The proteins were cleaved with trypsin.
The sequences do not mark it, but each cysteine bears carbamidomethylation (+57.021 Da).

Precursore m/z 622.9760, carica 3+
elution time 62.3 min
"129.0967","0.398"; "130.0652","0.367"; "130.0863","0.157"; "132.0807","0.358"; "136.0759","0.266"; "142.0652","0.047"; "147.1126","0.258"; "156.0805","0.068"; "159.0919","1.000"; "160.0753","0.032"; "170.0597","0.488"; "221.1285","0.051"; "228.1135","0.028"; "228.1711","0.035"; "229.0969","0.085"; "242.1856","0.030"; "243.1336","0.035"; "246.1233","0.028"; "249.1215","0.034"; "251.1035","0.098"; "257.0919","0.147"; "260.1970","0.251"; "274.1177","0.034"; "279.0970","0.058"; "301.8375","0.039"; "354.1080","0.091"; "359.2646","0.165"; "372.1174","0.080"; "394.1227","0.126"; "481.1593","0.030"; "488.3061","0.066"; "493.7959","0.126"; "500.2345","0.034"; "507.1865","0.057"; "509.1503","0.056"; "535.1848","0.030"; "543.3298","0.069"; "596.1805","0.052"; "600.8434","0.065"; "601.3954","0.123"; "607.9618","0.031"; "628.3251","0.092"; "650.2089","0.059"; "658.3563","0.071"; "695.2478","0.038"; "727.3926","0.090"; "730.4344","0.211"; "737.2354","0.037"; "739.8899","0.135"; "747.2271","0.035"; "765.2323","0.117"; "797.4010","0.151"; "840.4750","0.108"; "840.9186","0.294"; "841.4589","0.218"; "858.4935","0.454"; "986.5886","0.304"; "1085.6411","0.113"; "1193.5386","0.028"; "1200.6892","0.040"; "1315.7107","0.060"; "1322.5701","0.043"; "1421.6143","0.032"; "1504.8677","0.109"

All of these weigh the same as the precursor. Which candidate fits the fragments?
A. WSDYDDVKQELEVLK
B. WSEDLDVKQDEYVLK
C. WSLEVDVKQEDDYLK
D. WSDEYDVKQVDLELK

WSDYDDVKQELEVLK, option A. b and y ions that find a matching peak: 19 for A, 6 for B, 5 for C and 6 for D.

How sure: confident
Labelled peaks: 130.0863 -> y1-NH3; 136.0759 -> imm(Y); 147.1126 -> y1; 159.0919 -> imm(W); 228.1711 -> int VK; 242.1856 -> y2-H2O; 243.1336 -> int EL; 246.1233 -> a2; 251.1035 -> int DY-CO; 260.1970 -> y2; 274.1177 -> b2; 279.0970 -> int DY; 359.2646 -> y3; 394.1227 -> int DYD; 481.1593 -> int SDYD; 488.3061 -> y4; 493.7959 -> y8^2; 500.2345 -> int QELE; 509.1503 -> int DYDD; 543.3298 -> y9^2; 600.8434 -> y10^2; 601.3954 -> y5; 658.3563 -> y11^2; 730.4344 -> y6; 739.8899 -> y12^2; 797.4010 -> y13^2; 840.4750 -> y7-H2O; 840.9186 -> y14^2; 841.4589 -> y7-NH3; 858.4935 -> y7; 986.5886 -> y8; 1085.6411 -> y9; 1200.6892 -> y10; 1315.7107 -> y11